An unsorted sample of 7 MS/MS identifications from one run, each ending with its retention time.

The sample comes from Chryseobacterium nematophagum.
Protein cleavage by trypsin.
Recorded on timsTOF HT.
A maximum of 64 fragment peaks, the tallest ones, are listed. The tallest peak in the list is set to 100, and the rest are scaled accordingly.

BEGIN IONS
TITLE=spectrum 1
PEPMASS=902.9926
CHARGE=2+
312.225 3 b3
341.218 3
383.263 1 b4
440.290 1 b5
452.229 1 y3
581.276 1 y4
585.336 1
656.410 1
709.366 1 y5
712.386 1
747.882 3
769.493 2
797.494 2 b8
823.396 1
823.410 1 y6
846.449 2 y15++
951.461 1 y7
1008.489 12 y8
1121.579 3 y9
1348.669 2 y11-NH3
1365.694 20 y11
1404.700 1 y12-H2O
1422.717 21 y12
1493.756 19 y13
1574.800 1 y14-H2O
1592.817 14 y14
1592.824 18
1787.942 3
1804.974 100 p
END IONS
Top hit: IVVAGPFIGQNKENYR
Confidence: 99%
Not ruled out: none
Eluted at 35.8 min

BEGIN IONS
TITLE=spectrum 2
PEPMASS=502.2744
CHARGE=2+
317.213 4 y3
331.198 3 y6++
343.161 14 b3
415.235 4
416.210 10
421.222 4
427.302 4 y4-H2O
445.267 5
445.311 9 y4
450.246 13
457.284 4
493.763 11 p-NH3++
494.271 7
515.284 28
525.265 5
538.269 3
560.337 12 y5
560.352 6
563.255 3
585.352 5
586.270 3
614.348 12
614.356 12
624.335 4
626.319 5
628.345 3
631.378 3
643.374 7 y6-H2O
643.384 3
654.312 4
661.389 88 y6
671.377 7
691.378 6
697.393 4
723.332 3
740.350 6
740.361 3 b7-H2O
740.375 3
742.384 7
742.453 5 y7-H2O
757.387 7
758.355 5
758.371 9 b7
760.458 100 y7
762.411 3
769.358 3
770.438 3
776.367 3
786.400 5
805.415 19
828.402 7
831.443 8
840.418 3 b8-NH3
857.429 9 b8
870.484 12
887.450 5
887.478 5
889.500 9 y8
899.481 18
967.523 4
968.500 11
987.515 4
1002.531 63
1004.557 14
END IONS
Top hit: NEVTDKAVK
Confidence: 99%
Not ruled out: none
Eluted at 16.8 min

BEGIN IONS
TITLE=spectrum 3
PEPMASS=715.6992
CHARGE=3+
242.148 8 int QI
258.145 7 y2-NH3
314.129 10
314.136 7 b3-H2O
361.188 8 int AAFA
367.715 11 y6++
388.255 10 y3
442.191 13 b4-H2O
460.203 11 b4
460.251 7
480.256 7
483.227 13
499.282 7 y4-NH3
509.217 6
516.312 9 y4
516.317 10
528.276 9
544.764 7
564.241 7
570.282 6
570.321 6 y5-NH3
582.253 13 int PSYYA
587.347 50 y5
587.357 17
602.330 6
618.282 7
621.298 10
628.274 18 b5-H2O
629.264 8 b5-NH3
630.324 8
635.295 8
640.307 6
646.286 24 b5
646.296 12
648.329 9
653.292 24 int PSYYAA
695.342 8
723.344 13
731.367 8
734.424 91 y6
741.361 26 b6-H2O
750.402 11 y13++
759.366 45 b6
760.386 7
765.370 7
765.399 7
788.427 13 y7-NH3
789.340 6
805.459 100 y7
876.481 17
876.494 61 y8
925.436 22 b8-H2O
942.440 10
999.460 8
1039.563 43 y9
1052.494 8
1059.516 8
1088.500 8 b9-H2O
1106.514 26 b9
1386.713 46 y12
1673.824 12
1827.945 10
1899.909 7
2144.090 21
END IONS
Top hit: ETTQWLPSYYAAFAQIQK
Confidence: 99%
Not ruled out: none
Eluted at 56.0 min

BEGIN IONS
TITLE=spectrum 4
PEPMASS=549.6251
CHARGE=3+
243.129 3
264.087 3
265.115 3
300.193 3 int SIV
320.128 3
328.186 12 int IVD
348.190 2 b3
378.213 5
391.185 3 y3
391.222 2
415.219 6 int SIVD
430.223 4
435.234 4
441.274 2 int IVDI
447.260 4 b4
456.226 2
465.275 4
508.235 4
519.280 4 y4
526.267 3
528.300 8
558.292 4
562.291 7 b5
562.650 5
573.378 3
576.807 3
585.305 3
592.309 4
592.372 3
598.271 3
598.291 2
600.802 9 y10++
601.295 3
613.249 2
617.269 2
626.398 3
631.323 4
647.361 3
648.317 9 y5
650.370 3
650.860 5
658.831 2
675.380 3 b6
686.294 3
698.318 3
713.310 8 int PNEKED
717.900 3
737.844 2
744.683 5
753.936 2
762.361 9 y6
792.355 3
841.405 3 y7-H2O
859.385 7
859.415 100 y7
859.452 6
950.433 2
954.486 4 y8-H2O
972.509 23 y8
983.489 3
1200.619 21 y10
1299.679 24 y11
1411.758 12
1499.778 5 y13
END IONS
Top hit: FSIVDIIPNEKEDK
Confidence: 99%
Not ruled out: none
Eluted at 47.3 min

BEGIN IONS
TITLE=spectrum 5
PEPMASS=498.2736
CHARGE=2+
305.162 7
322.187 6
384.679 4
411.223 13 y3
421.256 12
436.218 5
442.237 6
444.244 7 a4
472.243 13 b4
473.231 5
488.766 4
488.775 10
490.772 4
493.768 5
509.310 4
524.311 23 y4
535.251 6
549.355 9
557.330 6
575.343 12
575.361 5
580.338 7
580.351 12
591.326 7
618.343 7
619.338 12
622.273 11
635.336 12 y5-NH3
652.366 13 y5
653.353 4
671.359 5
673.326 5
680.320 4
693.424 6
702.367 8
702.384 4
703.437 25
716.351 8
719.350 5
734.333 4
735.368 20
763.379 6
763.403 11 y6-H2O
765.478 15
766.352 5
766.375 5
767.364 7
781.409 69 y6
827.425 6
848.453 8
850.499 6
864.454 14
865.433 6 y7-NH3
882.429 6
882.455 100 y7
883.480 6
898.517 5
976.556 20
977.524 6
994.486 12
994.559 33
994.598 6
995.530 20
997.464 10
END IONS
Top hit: LTEQITYK
Confidence: 99%
Not ruled out: none
Eluted at 25.5 min

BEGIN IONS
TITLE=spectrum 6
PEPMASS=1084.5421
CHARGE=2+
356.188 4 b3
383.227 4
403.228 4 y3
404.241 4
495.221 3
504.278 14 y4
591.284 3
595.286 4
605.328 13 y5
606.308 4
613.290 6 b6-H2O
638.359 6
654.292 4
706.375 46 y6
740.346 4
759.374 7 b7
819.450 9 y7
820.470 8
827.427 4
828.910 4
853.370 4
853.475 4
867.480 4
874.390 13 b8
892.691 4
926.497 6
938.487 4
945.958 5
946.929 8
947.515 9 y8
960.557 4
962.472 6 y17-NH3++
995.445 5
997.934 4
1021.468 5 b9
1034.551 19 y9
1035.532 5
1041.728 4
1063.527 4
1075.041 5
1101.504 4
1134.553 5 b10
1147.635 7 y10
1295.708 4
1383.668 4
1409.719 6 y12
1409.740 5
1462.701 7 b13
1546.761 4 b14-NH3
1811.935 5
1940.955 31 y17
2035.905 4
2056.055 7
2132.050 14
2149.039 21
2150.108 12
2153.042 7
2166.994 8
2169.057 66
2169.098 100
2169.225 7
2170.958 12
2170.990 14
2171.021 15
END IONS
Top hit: NIQSSTQDFLSQITTTLDR
Confidence: 99%
Not ruled out: none
Eluted at 61.7 min

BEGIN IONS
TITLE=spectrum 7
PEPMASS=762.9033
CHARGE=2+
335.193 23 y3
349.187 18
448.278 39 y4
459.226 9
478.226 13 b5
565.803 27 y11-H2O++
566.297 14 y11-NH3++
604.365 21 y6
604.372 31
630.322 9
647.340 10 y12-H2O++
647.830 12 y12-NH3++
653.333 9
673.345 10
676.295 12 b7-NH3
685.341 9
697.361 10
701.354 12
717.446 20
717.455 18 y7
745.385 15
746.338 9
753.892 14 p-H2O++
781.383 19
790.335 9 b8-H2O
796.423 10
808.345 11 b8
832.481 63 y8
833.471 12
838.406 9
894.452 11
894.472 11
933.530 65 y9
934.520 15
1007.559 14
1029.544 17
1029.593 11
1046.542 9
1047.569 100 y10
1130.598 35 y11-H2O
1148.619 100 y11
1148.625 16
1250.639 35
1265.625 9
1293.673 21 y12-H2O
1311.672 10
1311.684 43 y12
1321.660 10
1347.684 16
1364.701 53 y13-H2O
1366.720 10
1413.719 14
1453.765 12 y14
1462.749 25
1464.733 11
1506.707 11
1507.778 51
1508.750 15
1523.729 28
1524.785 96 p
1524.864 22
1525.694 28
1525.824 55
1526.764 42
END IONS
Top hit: AAAYTNTDLGVLSTK
Confidence: 99%
Not ruled out: none
Eluted at 36.6 min